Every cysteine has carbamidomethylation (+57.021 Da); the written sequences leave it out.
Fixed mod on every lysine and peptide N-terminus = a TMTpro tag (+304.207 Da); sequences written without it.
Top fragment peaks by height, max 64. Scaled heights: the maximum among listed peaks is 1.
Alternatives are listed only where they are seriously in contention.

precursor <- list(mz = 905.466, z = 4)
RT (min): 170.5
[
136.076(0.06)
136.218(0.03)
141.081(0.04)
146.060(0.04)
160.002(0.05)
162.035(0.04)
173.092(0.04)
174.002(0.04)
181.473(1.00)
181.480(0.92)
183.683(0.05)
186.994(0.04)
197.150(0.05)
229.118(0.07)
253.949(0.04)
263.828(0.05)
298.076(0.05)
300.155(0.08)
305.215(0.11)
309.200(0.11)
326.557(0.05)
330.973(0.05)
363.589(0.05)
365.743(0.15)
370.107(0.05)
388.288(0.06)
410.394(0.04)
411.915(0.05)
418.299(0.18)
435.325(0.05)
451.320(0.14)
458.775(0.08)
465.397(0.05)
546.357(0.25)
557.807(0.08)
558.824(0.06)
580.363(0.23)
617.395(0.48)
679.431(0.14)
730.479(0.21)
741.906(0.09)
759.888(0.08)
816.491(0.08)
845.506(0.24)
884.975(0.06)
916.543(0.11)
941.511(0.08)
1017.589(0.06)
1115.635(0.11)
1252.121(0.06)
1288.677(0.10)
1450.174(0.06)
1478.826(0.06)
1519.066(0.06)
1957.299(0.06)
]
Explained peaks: 451.32 = y1+ +K | 580.36 = y2+ +E | 679.43 = y3+ +V | 816.49 = y4+ +H | 1115.64 = y7+ +GLE | 741.91 = y10++ +HMV | 418.30 = b1+ +I | 546.36 = b2+ +Q | 617.40 = b3+ +A | 730.48 = b4+ +I | 845.51 = b5+ +D | 916.54 = b6+ +A | 1017.59 = b7+ +T | 300.16 = AID internal | 305.22 = intact tag
Rank 1: IQAIDATDSCIMDIGLDHMVGLEHVEK
Assignment confidence: very high
Modifications: only the fixed ones
Elemental formula: C143[13C]14H258N36[15N]4O50S3
Bond coverage: 13 of 26
Protein: ATP synthase subunit s, mitochondrial (Dmac2l, Q9CRA7)
Location: 87-113
Precursor neutral mass: 3617.835 Da
Residues the ladder does not order: D8-D17, H18-V20, G21-E23

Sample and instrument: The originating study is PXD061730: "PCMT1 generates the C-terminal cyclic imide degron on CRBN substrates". Species listed for the study: Homo sapiens and Mus musculus. Recorded for this sample: run type: fraction series; material: hippocampus; tmt channels: wild type and Crbn knockout mice (4 each); fraction: 10. Digestion enzyme: trypsin. Mass spectrometer Orbitrap Eclipse, fragmentation HCD.